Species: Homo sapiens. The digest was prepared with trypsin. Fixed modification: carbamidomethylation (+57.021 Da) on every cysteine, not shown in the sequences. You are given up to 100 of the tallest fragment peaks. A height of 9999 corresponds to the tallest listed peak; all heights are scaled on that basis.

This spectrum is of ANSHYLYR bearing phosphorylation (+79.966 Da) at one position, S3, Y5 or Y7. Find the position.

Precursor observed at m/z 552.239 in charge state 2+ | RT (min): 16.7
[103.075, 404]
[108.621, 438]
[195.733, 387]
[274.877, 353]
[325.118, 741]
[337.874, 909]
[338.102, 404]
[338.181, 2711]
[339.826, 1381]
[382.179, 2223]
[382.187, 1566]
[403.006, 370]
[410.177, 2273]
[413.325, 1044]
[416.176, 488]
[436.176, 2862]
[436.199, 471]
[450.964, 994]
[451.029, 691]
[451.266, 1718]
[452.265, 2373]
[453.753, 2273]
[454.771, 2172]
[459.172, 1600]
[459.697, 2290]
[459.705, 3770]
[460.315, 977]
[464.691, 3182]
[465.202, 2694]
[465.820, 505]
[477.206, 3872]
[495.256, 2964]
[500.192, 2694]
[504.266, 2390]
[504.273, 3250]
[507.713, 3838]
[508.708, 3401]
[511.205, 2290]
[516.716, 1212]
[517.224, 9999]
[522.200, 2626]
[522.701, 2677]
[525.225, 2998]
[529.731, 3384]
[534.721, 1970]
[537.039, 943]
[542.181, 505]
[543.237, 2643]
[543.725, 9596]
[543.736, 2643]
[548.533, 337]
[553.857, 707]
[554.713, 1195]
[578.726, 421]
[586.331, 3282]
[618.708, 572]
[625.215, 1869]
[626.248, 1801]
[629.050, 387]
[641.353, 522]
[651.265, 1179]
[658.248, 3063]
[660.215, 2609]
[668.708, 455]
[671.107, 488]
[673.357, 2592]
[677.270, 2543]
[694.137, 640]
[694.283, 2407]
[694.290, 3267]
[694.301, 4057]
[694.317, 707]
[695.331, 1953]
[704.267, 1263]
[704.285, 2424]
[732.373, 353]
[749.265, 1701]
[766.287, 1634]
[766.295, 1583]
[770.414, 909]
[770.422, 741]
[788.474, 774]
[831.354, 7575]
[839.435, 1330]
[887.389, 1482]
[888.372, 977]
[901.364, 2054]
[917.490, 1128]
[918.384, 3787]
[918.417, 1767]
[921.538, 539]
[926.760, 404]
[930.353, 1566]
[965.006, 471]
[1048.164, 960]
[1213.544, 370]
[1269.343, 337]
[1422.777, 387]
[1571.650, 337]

The modification must be on Y5, not on S3, to fit b4 at 410.177, y4 at 694.301 and y5 at 831.354. The signal assigned to y2 at 338.181, y3 at 451.266 and b6 at 766.295 is compatible with Y5 and not with Y7. The peptide is ANSHY[Phospho]LYR; the site is Y5.

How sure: confident, 99%
Peak assignments: y2 = 338.181, a4 = 382.179, b4 = 410.177, y5²⁺ = 416.176, y3 = 451.266, y6²⁺ = 459.697, y7-H2O²⁺ = 507.713, y7²⁺ = 516.716, prec-H2O²⁺ = 543.237, prec-NH3²⁺ = 543.725, prec-H2O²⁺ 13C = 543.736, y4-NH3 = 677.270, y4 = 694.301, b6-NH3 = 749.265, b6 = 766.295, y5 = 831.354, y6-NH3 = 901.364, y6 = 918.384